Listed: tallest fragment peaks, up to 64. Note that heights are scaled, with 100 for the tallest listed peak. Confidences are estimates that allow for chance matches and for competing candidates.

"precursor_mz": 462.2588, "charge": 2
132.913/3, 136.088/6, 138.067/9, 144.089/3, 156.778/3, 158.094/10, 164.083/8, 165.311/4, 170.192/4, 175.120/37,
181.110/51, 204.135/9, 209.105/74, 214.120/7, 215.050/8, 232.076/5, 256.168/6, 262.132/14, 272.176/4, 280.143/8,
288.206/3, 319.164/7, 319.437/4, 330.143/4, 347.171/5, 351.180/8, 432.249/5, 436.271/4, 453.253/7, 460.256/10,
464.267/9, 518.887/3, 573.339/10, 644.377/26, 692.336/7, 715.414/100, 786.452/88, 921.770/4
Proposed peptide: HAAALLGDR
Confidence: 0.90
Next best: none
Modified residues: none; Molecular formula: C39H66N14O12; Share of listed intensity explained: 83%; Cleavages seen: 7 of 8; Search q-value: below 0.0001; Taxon: Trichoplusia ni; Precursor neutral mass: 922.503 Da
Labelled peaks: 175.120 y1; 347.171 y3; 460.256 y4; 573.339 y5; 644.377 y6; 715.414 y7; 786.452 y8; 209.105 b2; 280.143 b3; 351.180 b4; 464.267 b5; 158.094 y1-NH3; 330.143 y3-NH3; 262.132 b3-H2O; 181.110 a2; 436.271 a5; 453.253 precursor-H2O^2; 214.120 internal-AAA; 256.168 internal-AAL

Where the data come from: Source organism: Trichoplusia ni. Sample conditions: strain: High Five cells; material: purified recombinant human UBR4/KCMF1/CALM1 complex with copurified insect proteins; extract: HisTrap affinity and size-exclusion purification. Protein cleavage by trypsin. Instrument = Orbitrap Exploris 480; fragmentation = HCD.